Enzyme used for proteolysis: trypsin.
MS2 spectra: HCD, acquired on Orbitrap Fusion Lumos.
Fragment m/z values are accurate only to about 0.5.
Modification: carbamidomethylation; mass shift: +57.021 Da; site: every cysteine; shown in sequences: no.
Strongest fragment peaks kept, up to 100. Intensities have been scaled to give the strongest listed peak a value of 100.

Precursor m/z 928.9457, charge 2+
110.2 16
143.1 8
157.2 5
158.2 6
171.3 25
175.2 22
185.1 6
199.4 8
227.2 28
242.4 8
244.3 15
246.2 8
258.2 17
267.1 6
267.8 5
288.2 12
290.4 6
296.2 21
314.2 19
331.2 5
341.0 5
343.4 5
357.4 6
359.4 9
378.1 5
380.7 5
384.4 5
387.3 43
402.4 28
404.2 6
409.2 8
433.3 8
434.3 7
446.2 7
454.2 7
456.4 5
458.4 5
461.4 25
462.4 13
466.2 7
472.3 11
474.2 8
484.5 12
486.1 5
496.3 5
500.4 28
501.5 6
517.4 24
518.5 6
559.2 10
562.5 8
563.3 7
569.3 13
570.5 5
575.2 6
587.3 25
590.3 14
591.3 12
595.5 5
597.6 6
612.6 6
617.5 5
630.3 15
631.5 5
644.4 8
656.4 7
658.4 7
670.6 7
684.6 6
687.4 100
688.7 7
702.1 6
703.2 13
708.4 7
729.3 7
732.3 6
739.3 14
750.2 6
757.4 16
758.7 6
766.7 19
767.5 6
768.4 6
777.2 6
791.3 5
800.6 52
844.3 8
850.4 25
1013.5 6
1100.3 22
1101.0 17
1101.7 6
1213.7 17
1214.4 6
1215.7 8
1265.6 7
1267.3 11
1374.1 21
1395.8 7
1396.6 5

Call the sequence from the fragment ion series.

Precursor m/z = 928.9457, charge = 2+, neutral mass = 1855.877 Da.

y series, read from the C-terminus, beginning at water plus a proton (19.018):
y1 175.2: +156.2 = R
y2 288.2: +113.0 = L/I
y3 402.4: +114.2 = N
y4 517.4: +115.0 = D
y5 630.3: +112.9 = L/I
y6 687.4: +57.1 = G
y7 850.4: +163.0 = Y
y8 1013.5: +163.1 = Y
y10 1213.7: +200.2 = possibly A + E, or L/I + S, or T + V
Final y -> MH+: 643.2 = a gap (residues unknown)

The b series goes from the N-terminus, and its starting value is a proton (1.007):
b2 171.3: +170.3 = possibly A + V, or G + L/I
b3 258.2: +86.9 = S
b5 484.5: +226.3 = possibly E + P, or L/I + L/I
b6 644.4: +159.9 = C(+57.02)
b7 757.4: +113.0 = L/I

Across the two ladders, b 757.4 to the complement of y 1013.5: 87.0 = S

Reading, N- to C-terminus: [170.3 Da]S[226.3 Da]CLSYYGLDNLR (unresolved stretches are given as masses). Mass does not tell L from I, so L stands for either.

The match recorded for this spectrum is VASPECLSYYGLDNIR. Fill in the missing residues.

170.3: VA, 170.106 by calculation
226.3: PE, 226.095 by calculation
Calculated mass 1855.877 Da; observed 1855.877 Da.

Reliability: very high
Fragment assignments:
143.1,a_2
157.2,y_1-H2O
158.2,y_1-NH3
171.3,b_2
175.2,y_1
258.2,b_3
288.2,y_2
402.4,y_3
456.4,a_5
466.2,b_5-H2O
484.5,b_5
500.4,y_4-NH3
501.5,y_4-NH3 M+1
517.4,y_4
518.5,y_4 M+1
630.3,y_5
644.4,b_6
687.4,y_6
729.3,a_7
739.3,b_7-H2O
757.4,b_7
800.6,y_13^2
850.4,y_7
1013.5,y_8
1213.7,y_10